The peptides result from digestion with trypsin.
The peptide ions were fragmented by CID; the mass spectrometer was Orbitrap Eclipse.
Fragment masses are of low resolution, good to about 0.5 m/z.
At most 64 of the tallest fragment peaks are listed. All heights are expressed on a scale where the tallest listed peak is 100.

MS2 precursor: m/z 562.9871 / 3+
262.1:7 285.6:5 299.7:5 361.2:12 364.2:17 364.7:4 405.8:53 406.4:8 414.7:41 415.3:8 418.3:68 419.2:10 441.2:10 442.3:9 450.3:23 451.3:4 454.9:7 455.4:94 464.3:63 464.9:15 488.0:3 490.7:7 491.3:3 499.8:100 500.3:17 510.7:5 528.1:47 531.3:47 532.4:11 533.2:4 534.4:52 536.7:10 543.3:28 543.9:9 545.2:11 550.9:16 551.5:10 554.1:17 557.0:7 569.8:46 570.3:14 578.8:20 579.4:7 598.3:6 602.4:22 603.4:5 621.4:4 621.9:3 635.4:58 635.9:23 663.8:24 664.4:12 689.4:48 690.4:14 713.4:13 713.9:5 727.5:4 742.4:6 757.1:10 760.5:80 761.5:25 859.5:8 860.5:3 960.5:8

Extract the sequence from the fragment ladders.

Precursor record: m/z 562.9871 | charge 3+ | neutral mass 1685.939 Da.

y series read C-terminus first; origin at water plus a proton (19.018):
y2 262.1: +243.1 = tentatively D + Q, or E + N, or G + W, or R + S, order unknown
y3 361.2: +99.1 = V
y4 418.3: +57.1 = G
y5 531.3: +113.0 = L/I
y6 602.4: +71.1 = A
y7 689.4: +87.0 = S
y8 760.5: +71.1 = A
y9 859.5: +99.0 = V
y10 960.5: +101.0 = T
Difference between MH+ and the last y ion: 726.4 = a gap of unknown composition

The b-ion series, read from the N-terminus, with a start of 1.007 (one proton):
b? 598.3: +597.3 = tentatively H + R, after taking off the terminal +304.21, order unknown
b? 727.5: +129.2 = E

What the steps support is [gap 597.3]ETVASALGV[gap 243.1]; they leave the rest open. Each L may be isoleucine.

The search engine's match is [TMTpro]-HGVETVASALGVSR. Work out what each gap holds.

The gap of 597.3 is [TMTpro]-HGV, calculated 597.356.
The gap of 243.1 is SR, calculated 243.133.
The peptide's calculated mass is 1685.939 Da.

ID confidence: near certain
Matched peaks:
ion	m/z
y2	262.1
y3	361.2
y4	418.3
y5	531.3
y6	602.4
y7	689.4
y8	760.5
y9	859.5
y10	960.5
y11²⁺	545.2
b3	598.3
b3²⁺	299.7
b4	727.5
b4²⁺	364.2
b5²⁺	414.7
b6²⁺	464.3
b7²⁺	499.8
b8²⁺	543.3
b9²⁺	578.8
b10²⁺	635.4
b11²⁺	663.8
b12²⁺	713.4
b13²⁺	757.1
b8-H2O²⁺	534.4
b9-H2O²⁺	569.8
y4 13C	419.2
y5 13C	532.4
y6 13C	603.4
y7 13C	690.4
y8 13C	761.5
y9 13C	860.5